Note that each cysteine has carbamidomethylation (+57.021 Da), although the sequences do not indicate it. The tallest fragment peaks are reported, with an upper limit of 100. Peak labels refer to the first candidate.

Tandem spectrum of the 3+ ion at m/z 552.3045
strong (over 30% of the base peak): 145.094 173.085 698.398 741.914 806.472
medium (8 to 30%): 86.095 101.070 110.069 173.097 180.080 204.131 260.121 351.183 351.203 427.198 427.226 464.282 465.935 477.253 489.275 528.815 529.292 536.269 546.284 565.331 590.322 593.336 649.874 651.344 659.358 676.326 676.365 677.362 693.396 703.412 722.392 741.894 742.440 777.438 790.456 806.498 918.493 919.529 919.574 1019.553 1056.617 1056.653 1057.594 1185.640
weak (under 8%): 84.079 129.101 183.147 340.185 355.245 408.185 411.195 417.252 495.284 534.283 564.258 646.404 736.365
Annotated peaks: 84.08 (imm. K-NH3), 86.10 (imm. L/I), 101.07 (imm. Q), 110.07 (imm. H), 129.10 (y1-H2O), 145.09 (a2), 204.13 (y2), 260.12 (b3), 340.19 (int. PLE), 351.20 (y3), 464.28 (y4), 465.94 (y12+++), 528.82 (y9++), 565.33 (y5), 593.34 (y10++), 649.87 (y11++), 676.37 (y6-NH3), 693.40 (y6), 698.40 (y12++), 703.41 (int. PLEHIL), 736.37 (b7), 741.91 (y13++), 777.44 (y14++), 806.47 (y7), 919.57 (y8), 1056.62 (y9), 1185.64 (y10)
Top candidate: TASPLEHILQTLFGK 0.99
Modifications: none
Molecular formula: C76H123N19O22
Theoretical neutral mass: 1653.9090 Da
Precursor neutral mass: 1653.892 Da

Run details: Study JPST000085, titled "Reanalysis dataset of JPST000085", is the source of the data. The analysed material came from Homo sapiens. The protease used was trypsin. These spectra were measured on TripleTOF 5600.